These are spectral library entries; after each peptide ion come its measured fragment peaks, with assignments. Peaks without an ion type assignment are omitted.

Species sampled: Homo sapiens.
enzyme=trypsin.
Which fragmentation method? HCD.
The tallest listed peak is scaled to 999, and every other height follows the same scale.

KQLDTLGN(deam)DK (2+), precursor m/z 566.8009
129.103 ... 999 y1-H2O
876.437 ... 561 y8
262.141 ... 382 y2
147.114 ... 288 y1
434.191 ... 274 y4
987.472 ... 273 y9-NH3
1004.494 ... 228 y9
240.136 ... 226 b2-NH3
558.286 ... 210 parent-NH3²⁺
763.353 ... 202 y7
648.325 ... 184 y6
130.087 ... 169 y1-NH3
377.169 ... 153 y3
986.487 ... 148 b9
239.151 ... 144 b2-H2O
547.278 ... 101 y5
101.072 ... 98 immonium Q
871.464 ... 90 b8
257.162 ... 75 b2
101.108 ... 73 a1
485.275 ... 67 b4
370.247 ... 58 b3
699.411 ... 56 b6
557.793 ... 54 parent-H2O²⁺
242.152 ... 51 internal-QL
215.140 ... 50 internal-TL
187.145 ... 30 internal-TL-CO
493.747 ... 29 b9²⁺
244.131 ... 26 y2-H2O
468.247 ... 24 b4-NH3
214.157 ... 22 internal-QL-CO
330.167 ... 22 internal-LDT
756.430 ... 22 b7
353.220 ... 21 b3-NH3
586.321 ... 21 b5
Probability: 99%

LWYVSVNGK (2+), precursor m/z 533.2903
766.409 ... 999 y7
272.176 ... 564 a2
300.170 ... 508 b2
504.277 ... 501 y5
603.346 ... 398 y6
318.177 ... 383 y3
301.150 ... 182 y3-NH3
159.092 ... 173 immonium W
136.076 ... 123 immonium Y
417.246 ... 120 y4
204.134 ... 106 y2
235.144 ... 104 internal-YV-CO
952.486 ... 100 y8
332.160 ... 93 internal-YVS-H2O
749.385 ... 90 y7-NH3
263.139 ... 87 internal-YV
487.251 ... 84 y5-NH3
350.169 ... 59 internal-YVS
400.219 ... 58 y4-NH3
463.233 ... 55 b3
748.399 ... 49 b6
129.102 ... 45 y1-H2O
187.107 ... 42 y2-NH3
468.234 ... 41 y8-NH3²⁺
586.322 ... 34 y6-NH3
486.267 ... 31 y5-H2O
147.113 ... 31 y1
585.336 ... 28 y6-H2O
186.124 ... 24 y2-H2O
358.172 ... 21 internal-SVNG
214.118 ... 16 internal-VN
130.086 ... 14 y1-NH3
Probability: 99%

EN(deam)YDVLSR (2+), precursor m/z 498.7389
375.238 ... 999 y3
589.336 ... 939 y5
136.077 ... 901 immonium Y
474.308 ... 768 y4
262.153 ... 496 y2
752.401 ... 357 y6
505.161 ... 316 b4-H2O
175.121 ... 243 y1
279.100 ... 164 internal-N(deam)Y
390.133 ... 138 b3-H2O
227.068 ... 118 b2-H2O
867.432 ... 110 y7
245.127 ... 89 y2-NH3
251.105 ... 87 internal-N(deam)Y-CO
245.079 ... 75 b2
358.210 ... 47 y3-NH3
357.226 ... 45 y3-H2O
571.322 ... 45 y5-H2O
217.084 ... 42 a2
158.094 ... 39 y1-NH3
394.128 ... 32 internal-N(deam)YD
378.170 ... 30 internal-YDV
201.124 ... 28 internal-LS
Probability: 98%